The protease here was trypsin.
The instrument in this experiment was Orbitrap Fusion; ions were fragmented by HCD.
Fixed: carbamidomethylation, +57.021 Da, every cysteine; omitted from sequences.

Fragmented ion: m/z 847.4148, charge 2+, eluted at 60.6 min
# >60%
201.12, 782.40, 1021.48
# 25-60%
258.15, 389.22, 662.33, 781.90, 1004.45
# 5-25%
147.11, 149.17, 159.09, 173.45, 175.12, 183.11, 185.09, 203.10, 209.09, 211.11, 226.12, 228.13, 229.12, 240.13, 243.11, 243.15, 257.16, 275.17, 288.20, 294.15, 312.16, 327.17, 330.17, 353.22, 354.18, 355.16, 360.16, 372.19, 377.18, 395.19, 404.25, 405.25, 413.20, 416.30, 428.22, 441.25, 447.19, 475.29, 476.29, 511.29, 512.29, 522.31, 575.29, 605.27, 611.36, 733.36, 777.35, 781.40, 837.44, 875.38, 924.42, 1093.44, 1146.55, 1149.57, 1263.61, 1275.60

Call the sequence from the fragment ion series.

The 2+ precursor ion, m/z 847.4148, has neutral mass 1692.815 Da.

y series (read from the C-terminus; start 19.018, water plus a proton):
y1 147.11: +128.09 = K
y2 275.17: +128.06 = Q
y3 389.22: +114.05 = N
y4 575.29: +186.07 = W
y5 662.33: +87.04 = S
y6 777.35: +115.02 = D
y7 924.42: +147.07 = F
y8 1021.48: +97.06 = P
y9 1149.57: +128.09 = K
y10 1263.61: +114.04 = N
Delta mass, final y ion to intact peptide (MH+): 430.21 = a gap (residues unknown)

The b series goes from the N-terminus, and its starting value is a proton (1.007):
b2 229.12: +228.11 = tentatively D + L/I, or E + V, or M + P, order unknown
b3 330.17: +101.05 = T

Given the precursor mass, the b ion at 330.17 and the y ion at 1263.61 break bonds that are 101.05 apart: T

Putting the steps together: [228.11 Da]TTNKPFDSWNQK. This is not a full sequence.

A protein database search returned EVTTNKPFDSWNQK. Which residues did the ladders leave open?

The gap of 228.11 is EV, calculated 228.111.
Calculated mass 1692.811 Da; observed 1692.815 Da.

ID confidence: 99%
Annotated peaks:
147.11  y1+
275.17  y2+
389.22  y3+
575.29  y4+
662.33  y5+
777.35  y6+
924.42  y7+
1021.48  y8+
1149.57  y9+
1263.61  y10+
733.36  y12++
229.12  b2+
330.17  b3+
257.16  y2-H2O+
258.15  y2-NH3+
372.19  y3-NH3+
1004.45  y8-NH3+
211.11  b2-H2O+
312.16  b3-H2O+
413.20  b4-H2O+
201.12  a2+
185.09  TT-H2O internal
203.10  TT internal
243.11  NQ internal
243.15  NK internal
360.16  PFD internal
447.19  PFDS internal
159.09  imm W